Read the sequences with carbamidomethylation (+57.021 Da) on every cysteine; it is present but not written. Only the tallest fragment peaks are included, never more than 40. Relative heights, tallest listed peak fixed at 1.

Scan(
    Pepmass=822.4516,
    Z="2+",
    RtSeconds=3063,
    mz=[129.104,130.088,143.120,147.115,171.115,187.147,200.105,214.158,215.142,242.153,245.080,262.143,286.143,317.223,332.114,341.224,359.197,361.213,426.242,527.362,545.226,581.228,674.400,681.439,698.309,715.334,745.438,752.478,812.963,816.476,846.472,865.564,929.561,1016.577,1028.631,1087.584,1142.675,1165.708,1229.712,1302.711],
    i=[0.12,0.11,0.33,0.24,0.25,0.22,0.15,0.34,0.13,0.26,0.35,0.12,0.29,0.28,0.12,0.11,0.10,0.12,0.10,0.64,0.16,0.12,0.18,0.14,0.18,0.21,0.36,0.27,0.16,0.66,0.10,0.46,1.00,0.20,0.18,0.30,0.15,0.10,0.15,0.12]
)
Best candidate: GIDESNVLAAM[+15.9949]PIGIK
Probability: 75%
Could also be: anything else (25%)
Peaks accounted for: y1-18 129.104, y1-17 130.088, a2 143.120, y1 147.115, b2 171.115, DE internal 245.080, b3 286.143, y3 317.223, DES internal 332.114, y5 527.362, y6 674.400, y7-64 681.439, b7-17 698.309, b7 715.334, y7 745.438, y8-64 752.478, y8 816.476, y9-64 865.564, y9 929.561, y10 1028.631, y11 1142.675, y12-64 1165.708, y12 1229.712

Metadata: Sample details: material: bacterial cells; medium: meat simulation medium; time: exponential growth phase. The peptides come from proteins digested with trypsin. Instrument: Q Exactive HF-X (fragmentation by HCD).